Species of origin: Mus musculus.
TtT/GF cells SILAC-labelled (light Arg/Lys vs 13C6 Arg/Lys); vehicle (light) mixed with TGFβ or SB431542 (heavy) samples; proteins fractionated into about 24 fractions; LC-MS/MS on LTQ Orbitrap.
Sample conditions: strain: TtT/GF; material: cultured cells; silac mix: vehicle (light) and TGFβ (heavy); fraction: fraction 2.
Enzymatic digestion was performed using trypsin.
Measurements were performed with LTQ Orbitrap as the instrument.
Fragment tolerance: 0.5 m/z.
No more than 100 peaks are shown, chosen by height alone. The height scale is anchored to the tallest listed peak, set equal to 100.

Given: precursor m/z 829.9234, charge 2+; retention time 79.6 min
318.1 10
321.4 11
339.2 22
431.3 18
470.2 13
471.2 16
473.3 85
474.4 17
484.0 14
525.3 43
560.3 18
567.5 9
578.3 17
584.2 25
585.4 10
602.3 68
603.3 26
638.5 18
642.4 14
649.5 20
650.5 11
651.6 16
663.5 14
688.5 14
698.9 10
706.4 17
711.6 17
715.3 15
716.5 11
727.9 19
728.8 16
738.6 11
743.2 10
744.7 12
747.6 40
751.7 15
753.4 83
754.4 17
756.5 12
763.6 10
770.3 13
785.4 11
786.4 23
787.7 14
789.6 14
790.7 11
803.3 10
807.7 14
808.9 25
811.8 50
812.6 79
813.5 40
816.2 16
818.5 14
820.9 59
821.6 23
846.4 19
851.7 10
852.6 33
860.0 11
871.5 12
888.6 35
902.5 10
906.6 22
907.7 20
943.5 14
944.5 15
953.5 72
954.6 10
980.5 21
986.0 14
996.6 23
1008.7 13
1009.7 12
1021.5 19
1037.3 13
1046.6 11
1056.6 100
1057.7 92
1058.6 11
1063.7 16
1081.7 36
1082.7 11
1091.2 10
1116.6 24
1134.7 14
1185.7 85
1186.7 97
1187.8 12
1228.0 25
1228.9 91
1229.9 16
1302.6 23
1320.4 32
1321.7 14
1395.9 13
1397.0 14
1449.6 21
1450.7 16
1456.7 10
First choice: TTDIFQTVDLWEGK(+6.02)
How sure: 0.99
Next best: none
Mods: a heavy SILAC label on K14; Matched intensity: 32%; Measured neutral mass: 1657.832 Da
What each peak is: y3 at 339.2, y4 at 525.3, y5 at 638.5, y6 at 753.4, y7 at 852.6, y8 at 953.5, y9 at 1081.7, y10 at 1228.9, y12 at 1456.7, b3 at 318.1, b4 at 431.3, b5 at 578.3, b6 at 706.4, b8 at 906.6, b9 at 1021.5, b10 at 1134.7, b12 at 1449.6, b5-H2O at 560.3, b8-H2O at 888.6, b10-H2O at 1116.6, b11-H2O at 1302.6, p-H2O 2+ at 820.9, y6 iso1 at 754.4, y8 iso1 at 954.6, y9 iso1 at 1082.7, y10 iso1 at 1229.9, b12 iso1 at 1450.7